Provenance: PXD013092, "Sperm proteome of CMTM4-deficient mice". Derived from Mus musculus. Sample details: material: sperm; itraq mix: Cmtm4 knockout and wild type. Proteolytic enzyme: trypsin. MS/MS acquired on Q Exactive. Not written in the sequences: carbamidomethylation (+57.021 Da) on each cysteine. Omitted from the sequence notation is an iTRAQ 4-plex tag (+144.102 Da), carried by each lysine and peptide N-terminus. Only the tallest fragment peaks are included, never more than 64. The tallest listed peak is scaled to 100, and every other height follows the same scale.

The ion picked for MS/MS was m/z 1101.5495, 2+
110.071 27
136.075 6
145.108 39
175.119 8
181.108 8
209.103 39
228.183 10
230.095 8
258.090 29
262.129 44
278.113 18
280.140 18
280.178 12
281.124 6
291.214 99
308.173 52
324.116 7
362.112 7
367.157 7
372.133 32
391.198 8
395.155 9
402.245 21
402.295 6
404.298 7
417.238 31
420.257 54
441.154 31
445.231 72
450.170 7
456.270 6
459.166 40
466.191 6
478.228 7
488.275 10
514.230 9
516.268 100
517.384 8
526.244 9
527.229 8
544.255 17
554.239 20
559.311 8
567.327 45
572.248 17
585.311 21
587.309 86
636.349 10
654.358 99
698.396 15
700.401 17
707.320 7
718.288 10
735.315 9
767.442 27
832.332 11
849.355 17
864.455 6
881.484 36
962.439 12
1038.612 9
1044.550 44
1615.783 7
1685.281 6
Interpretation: YHAAPCNSIYNISFEK - firm
Mods: only the fixed ones | Calculated monoisotopic mass: 2201.0819 Da | Mass error: +1.2 ppm | Intensity explained: 77% | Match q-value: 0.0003 | Neutral mass: 2201.084 Da | Order not shown by the fragments: P5-I9
Interpreted peaks:
y1: 291.214
y2: 420.257
y3: 567.327
y4: 654.358
y5: 767.442
y6: 881.484
y7: 1044.550
y12: 1615.783
b1: 308.173
b2: 445.231
b3: 516.268
b4: 587.309
y2-H2O: 402.245
y4-H2O: 636.349
y6-NH3: 864.455
b8-H2O 2+: 514.230
a1: 280.178
a2: 417.238
a3: 488.275
a4: 559.311
int HA-CO: 181.108
int HA: 209.103
int PC-CO: 230.095
int PC: 258.090
int YN: 278.113
int HAA: 280.140
int CNS: 362.112
int PCN: 372.133
int IYN: 391.198
int PCNS: 459.166
int NSIY: 478.228
int PCNSI: 572.248
int PCNSIY: 735.315
imm. H: 110.071
imm. Y: 136.075
whole tag: 145.108